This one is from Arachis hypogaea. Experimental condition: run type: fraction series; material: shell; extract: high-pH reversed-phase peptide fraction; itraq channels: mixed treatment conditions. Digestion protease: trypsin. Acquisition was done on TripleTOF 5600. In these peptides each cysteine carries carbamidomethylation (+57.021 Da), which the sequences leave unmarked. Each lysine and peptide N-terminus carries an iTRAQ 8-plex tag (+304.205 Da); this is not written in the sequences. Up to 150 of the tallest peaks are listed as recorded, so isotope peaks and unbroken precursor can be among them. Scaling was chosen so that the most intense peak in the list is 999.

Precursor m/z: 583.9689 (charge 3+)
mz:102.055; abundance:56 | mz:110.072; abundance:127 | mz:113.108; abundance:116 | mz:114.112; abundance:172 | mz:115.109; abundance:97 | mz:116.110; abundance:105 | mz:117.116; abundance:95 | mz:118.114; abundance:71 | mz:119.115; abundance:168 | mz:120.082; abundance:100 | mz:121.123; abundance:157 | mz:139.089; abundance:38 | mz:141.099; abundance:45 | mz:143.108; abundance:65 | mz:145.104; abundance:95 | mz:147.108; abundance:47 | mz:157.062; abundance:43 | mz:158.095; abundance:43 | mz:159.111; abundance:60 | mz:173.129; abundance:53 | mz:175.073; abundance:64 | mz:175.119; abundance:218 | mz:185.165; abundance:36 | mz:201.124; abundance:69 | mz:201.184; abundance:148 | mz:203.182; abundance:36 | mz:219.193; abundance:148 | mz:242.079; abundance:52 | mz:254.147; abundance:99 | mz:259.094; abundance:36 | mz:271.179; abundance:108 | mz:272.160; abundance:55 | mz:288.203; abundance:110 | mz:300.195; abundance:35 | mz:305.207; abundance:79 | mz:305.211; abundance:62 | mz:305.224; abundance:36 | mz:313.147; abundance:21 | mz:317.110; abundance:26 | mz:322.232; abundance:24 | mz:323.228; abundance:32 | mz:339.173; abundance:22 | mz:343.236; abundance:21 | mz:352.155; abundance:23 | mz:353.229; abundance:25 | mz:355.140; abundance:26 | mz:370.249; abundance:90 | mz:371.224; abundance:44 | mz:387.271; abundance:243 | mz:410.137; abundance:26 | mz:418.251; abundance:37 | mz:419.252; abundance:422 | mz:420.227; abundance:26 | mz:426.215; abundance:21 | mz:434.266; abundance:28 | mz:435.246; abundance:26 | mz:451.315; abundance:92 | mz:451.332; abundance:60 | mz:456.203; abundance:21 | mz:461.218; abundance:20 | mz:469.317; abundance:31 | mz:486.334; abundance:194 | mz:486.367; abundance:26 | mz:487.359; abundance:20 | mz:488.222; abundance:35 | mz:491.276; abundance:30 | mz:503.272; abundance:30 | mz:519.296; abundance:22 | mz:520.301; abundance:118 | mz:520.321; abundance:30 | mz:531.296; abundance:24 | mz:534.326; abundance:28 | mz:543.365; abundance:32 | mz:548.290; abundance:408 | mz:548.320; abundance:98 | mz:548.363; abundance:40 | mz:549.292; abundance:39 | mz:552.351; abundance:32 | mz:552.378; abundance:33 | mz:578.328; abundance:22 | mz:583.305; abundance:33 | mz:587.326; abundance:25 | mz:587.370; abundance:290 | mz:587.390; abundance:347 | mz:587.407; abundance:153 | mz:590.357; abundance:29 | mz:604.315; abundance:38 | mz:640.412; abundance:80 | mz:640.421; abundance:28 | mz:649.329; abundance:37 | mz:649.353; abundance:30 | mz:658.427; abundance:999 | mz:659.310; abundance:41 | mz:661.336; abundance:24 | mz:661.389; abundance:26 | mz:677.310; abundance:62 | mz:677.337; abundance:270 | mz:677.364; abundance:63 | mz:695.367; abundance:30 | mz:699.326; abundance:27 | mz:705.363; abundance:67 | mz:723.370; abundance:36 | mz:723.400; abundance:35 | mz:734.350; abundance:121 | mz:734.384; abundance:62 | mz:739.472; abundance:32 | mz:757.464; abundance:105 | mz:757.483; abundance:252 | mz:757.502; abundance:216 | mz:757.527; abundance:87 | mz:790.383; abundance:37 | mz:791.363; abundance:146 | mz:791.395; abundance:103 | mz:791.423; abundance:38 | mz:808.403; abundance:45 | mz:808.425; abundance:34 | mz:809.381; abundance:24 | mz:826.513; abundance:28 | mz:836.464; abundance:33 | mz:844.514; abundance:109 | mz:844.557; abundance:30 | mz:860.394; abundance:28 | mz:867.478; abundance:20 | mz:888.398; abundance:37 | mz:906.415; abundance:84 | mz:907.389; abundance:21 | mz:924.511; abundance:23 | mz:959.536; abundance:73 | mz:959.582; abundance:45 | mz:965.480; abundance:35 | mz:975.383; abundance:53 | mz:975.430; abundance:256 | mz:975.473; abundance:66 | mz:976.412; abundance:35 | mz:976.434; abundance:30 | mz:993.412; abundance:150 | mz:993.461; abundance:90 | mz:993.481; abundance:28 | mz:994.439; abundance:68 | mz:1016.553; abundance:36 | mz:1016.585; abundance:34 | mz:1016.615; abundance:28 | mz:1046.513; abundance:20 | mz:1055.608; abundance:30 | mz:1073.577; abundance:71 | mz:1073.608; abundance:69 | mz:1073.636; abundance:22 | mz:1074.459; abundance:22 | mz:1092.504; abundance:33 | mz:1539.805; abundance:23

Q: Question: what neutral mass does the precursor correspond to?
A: The expression (m/z − 1.00728) × 3 evaluates to 1748.885 Da.

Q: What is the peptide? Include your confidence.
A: NEEGGN[+0.9840]SVATVVLR
Probability: 0.99

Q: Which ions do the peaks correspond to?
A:
immonium E	102.06
tag reporter	113.11
tag reporter	114.11
tag reporter	115.11
tag reporter	116.11
tag reporter	117.12
tag reporter	118.11
tag reporter	119.12
tag reporter	121.12
y1-NH3	158.10
int. TV-CO	173.13
y1	175.12
int. TV	201.12
int. EE	259.09
y2-NH3	271.18
int. VAT	272.16
y2	288.20
int. TVV	300.20
cleaved tag	305.21
int. GGN[+0.9840]S	317.11
y3-NH3	370.25
y3	387.27
b1	419.25
y4-NH3	469.32
y4	486.33
a2	520.30
b2	548.29
b2 isotope	549.29
y5	587.39
y6-H2O	640.41
a3	649.35
y6	658.43
b3	677.34
b4	734.35
y7-H2O	739.47
y7	757.50
b5	791.40
y8-H2O	826.51
y8	844.51
b6-H2O	888.40
b6	906.42
y9	959.54
b7-H2O	975.43
b7-NH3	976.41
b7-H2O isotope	976.43
b7	993.46
y10	1016.59
y11	1073.61
b8	1092.50

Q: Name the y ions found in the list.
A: y1, y2, y3, y4, y5, y6, y7, y8, y9, y10 and y11.

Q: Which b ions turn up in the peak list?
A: b1, b2, b3, b4, b5, b6, b7 and b8.